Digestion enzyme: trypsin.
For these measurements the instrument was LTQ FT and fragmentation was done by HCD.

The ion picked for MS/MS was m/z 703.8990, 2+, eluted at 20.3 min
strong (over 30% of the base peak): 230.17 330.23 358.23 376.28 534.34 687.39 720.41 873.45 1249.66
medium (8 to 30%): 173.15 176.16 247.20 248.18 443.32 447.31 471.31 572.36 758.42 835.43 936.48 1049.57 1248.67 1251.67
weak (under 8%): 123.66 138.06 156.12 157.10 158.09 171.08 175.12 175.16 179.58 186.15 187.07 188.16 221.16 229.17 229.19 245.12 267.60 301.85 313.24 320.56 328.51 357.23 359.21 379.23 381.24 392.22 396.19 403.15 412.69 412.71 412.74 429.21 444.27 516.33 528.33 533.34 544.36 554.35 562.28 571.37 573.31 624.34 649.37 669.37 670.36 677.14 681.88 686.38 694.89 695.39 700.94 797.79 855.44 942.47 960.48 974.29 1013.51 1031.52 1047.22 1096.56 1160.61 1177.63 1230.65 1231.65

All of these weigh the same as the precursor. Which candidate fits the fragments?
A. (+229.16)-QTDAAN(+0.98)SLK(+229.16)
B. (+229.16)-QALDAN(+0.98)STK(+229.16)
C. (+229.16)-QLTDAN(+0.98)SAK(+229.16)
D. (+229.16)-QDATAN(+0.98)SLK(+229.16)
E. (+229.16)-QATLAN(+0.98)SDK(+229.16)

(+229.16)-QLTDAN(+0.98)SAK(+229.16) (C). b and y ions matched: 4 for A, 4 for B, 16 for C, 4 for D and 4 for E.

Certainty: almost certain
Peak assignments: internal DA = 187.07 | intact tag = 230.17 | a1 = 330.23 | b1 = 358.23 | y1 = 376.28 | internal TDAN(+0.98) = 403.15 | a2 = 443.32 | y2 = 447.31 | b2 = 471.31 | y3-H2O = 516.33 | y3 = 534.34 | a3 = 544.36 | b3-H2O = 554.35 | b3 = 572.36 | y4 = 649.37 | b4-H2O = 669.37 | b4-NH3 = 670.36 | b4 = 687.39 | prec-H2O^2 = 694.89 | prec-NH3^2 = 695.39 | y5 = 720.41 | b5 = 758.42 | y6 = 835.43 | b6-H2O = 855.44 | b6 = 873.45 | y7 = 936.48 | b7-H2O = 942.47 | b7 = 960.48 | b8-H2O = 1013.51 | b8 = 1031.52 | y8 = 1049.57